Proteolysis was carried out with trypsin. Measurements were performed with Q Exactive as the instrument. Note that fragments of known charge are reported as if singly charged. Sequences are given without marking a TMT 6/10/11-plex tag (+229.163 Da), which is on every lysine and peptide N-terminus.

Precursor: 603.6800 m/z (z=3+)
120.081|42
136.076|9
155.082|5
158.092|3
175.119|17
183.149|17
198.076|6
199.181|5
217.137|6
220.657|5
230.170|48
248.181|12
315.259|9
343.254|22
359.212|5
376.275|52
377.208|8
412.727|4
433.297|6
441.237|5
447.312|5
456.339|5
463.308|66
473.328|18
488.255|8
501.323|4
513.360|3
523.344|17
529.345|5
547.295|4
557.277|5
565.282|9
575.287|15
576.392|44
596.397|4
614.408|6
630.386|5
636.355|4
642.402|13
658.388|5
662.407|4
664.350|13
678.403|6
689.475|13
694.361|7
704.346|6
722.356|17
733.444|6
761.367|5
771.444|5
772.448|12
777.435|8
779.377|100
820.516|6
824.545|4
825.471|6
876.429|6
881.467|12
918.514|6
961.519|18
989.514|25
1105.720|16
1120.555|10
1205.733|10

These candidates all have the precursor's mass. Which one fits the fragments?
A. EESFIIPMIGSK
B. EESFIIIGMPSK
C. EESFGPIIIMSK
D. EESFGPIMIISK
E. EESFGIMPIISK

D fits best. Matched b and y fragment ions: 6 for A, 6 for B, 10 for C, 13 for D and 10 for E.

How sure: confident
Identified fragments:
b5 779.377
y2 463.308
y1 376.275
whole tag 230.170
y3 576.392
imm F 120.081
b7 989.514
a7 961.519
b4 722.356
b3 575.287
y4 689.475
b8 1120.555
b2 488.255
a4 694.361
b6 876.429
b4-H2O 704.346
y5 820.516
b3-H2O 557.277
b5-H2O 761.367
b1 359.212
int. GP 155.082
a3 547.295